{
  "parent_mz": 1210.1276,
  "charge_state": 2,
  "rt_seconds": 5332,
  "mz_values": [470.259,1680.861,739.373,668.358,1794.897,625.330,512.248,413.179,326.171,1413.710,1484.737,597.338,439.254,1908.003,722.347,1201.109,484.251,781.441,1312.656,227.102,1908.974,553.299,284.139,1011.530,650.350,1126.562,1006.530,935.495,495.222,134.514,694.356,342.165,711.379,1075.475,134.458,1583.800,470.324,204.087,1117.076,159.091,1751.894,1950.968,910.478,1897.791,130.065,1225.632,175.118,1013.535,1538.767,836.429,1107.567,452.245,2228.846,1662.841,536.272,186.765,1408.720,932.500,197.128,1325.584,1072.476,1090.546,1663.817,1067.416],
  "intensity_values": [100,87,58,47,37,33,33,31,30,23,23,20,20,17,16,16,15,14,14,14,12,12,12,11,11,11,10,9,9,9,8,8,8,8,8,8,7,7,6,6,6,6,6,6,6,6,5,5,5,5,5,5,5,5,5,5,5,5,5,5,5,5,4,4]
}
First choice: WPEVINPVATSVDTELPTPPEK
Reliability: 99%
Alternatives: -
Elemental formula: C110H171N25O36
Calculated mass: 2418.2319 Da
Mass error: +3.6 ppm
Matched intensity: 85%
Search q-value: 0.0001
What each peak is:
mz,ion
470.259,y4
668.358,y6 +PT
781.441,y7 +L
910.478,y8 +E
1011.530,y9 +T
1126.562,y10 +D
1225.632,y11 +V
1312.656,y12 +S
1413.710,y13 +T
1484.737,y14 +A
1583.800,y15 +V
1680.861,y16 +P
1794.897,y17 +N
1908.003,y18 +I
1117.076,y21++ +PEV
284.139,b2 +WP
413.179,b3 +E
512.248,b4 +V
625.330,b5 +I
739.373,b6 +N
836.429,b7 +P
935.495,b8 +V
1006.530,b9 +A
1107.567,b10 +T
1751.894,b16
452.245,y4-H2O
553.299,y5-H2O
650.350,y6-H2O
1662.841,y16-H2O
1663.817,y16-NH3
722.347,b6-NH3
1090.546,b10-NH3
484.251,a4
597.338,a5
711.379,a6
1201.109,parent-H2O++
197.128,PV internal
227.102,PE internal
326.171,PEV internal
439.254,PEVI internal
159.091,immonium W

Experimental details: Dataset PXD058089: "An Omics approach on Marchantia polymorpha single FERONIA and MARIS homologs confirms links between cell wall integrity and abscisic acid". Organism of origin: Marchantia polymorpha. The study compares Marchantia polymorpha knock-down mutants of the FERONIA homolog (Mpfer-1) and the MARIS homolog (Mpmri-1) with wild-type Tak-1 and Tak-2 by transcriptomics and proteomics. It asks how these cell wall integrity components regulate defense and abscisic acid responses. Conditions of this sample: run type: fraction series; material: thallus with rhizoids; pooled conditions: Tak-1, Tak-2, Mpfer-1, Mpmri-1; extract: strong cation exchange fractionation; fraction: SCX fraction 6. enzyme=trypsin. Precursors were fragmented using HCD; instrument: Q Exactive Plus.